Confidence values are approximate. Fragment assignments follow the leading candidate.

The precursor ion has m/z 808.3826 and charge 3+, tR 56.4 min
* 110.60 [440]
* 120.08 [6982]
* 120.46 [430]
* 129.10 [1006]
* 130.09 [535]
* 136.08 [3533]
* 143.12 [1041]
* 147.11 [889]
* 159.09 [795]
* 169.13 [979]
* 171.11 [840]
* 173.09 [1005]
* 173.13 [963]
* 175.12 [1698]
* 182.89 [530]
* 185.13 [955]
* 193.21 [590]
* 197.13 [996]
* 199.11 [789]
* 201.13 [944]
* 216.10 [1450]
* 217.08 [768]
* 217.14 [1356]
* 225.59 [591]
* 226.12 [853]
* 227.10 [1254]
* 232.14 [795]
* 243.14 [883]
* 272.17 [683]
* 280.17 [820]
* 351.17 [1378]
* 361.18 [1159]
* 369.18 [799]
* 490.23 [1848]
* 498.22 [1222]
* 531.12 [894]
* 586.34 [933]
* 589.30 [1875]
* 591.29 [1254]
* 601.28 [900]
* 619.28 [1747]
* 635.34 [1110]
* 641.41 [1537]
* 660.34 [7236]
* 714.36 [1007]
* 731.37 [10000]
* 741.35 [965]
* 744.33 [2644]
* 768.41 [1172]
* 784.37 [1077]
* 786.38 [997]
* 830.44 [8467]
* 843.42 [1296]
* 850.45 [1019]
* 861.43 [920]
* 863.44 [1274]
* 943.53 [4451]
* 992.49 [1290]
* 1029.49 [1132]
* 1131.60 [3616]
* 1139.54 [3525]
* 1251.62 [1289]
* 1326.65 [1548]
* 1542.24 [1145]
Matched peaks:
m/z 175.12: y1
m/z 232.14: y2
m/z 361.18: y3
m/z 490.23: y4
m/z 589.30: y5
m/z 660.34: y6
m/z 731.37: y7
m/z 830.44: y8
m/z 943.53: y9
m/z 173.09: a2
m/z 143.12: int VA-28
m/z 171.11: int VA
m/z 173.13: int LS-28
m/z 201.13: int LS
m/z 120.08: imm. F
Best candidate: [Acetyl]-SAAEMVLSDDNFASIVAAVEEGR
Chance of being right: 0.90
Modified residues: acetylation on the N-terminus
Formula: C102H163N27O39S
Monoisotopic mass: 2422.1322 Da
Bonds covered: 9 of 22
Source protein: Sarcoplasmic/endoplasmic reticulum calcium ATPase 3 (ATP2A3, Q93084)
Species: Homo sapiens

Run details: Sample from Homo sapiens. enzyme=trypsin. How were the ions fragmented? By HCD.